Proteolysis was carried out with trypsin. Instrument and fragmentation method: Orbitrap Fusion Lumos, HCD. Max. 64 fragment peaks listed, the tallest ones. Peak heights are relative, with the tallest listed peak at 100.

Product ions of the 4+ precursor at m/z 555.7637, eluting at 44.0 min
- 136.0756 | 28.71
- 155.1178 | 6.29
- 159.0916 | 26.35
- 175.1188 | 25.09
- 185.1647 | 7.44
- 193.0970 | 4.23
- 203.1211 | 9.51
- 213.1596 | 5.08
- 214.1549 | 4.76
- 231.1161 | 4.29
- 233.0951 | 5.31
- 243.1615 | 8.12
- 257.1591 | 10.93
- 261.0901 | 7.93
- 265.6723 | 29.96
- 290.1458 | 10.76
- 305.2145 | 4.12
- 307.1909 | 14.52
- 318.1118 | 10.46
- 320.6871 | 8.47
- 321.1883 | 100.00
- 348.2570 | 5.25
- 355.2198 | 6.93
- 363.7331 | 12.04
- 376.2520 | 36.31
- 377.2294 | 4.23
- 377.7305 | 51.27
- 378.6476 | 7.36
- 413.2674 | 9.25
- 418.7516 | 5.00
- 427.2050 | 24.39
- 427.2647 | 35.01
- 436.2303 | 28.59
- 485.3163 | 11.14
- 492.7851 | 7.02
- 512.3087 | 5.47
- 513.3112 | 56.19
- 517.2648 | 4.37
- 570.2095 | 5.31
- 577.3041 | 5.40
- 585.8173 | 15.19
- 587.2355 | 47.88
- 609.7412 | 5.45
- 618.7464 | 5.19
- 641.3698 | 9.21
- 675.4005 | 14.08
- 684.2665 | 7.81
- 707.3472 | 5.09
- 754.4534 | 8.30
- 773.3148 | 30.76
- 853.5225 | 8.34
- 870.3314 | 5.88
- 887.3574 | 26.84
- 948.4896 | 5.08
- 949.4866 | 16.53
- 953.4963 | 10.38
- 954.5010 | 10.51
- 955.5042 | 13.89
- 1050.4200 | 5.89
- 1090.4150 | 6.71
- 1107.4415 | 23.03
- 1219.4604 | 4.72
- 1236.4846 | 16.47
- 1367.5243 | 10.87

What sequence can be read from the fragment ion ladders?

Neutral mass 2219.026 Da (precursor m/z 555.7637, 4+).

y ions in order from the C-terminus, measured from water plus a proton (19.018):
y1 175.1188: +156.1010 = R
y2 290.1458: +115.0270 = D
y3 427.2050: +137.0592 = H
y4 587.2355: +160.0305 = C(+57.02)
y5 773.3148: +186.0793 = W
y6 887.3574: +114.0426 = N
y7 1050.4200: +163.0626 = Y
y8 1107.4415: +57.0215 = G
y9 1236.4846: +129.0431 = E
y10 1367.5243: +131.0397 = M
Spacing between the final y ion and MH+: 852.51 = an unread stretch

The b series is read from the N-terminus and starts from a proton (1.007):
b1 376.2520: +375.2447 = A with the terminal +304.21
b2 513.3112: +137.0592 = H
b3 641.3698: +128.0586 = Q
b4 754.4534: +113.0836 = L/I
b5 853.5225: +99.0691 = V

Sequence matched: (tmtpro)-AHQLVMEGYNWC(cam)HDR (theoretical mass 2219.033 Da). These steps cannot tell L from I.

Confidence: 0.99
Fragment matches: immonium Y at 136.0756, immonium W at 159.0916, y1 at 175.1188, internal-LV-28 at 185.1647, internal-VM-28 at 203.1211, internal-LV at 213.1596, internal-VM at 231.1161, internal-ME-28 at 233.0951, b2^2 at 257.1591, internal-ME at 261.0901, y2 at 290.1458, intact tag at 305.2145, internal-MEG at 318.1118, b3^2 at 321.1883, a1 at 348.2570, b1 at 376.2520, b4^2 at 377.7305, y5-17^2 at 378.6476, b5-17^2 at 418.7516, y3 at 427.2050, b5^2 at 427.2647, a2 at 485.3163, b6^2 at 492.7851, b2 at 513.3112, y4-17 at 570.2095, b8-17^2 at 577.3041, b8^2 at 585.8173, y4 at 587.2355, y9-18^2 at 609.7412, y9^2 at 618.7464, b3 at 641.3698, y10^2 at 684.2665, b4 at 754.4534, y5 at 773.3148, b5 at 853.5225, y6-17 at 870.3314, y6 at 887.3574, y7 at 1050.4200, y8-17 at 1090.4150, y8 at 1107.4415, y9-17 at 1219.4604, y9 at 1236.4846, y10 at 1367.5243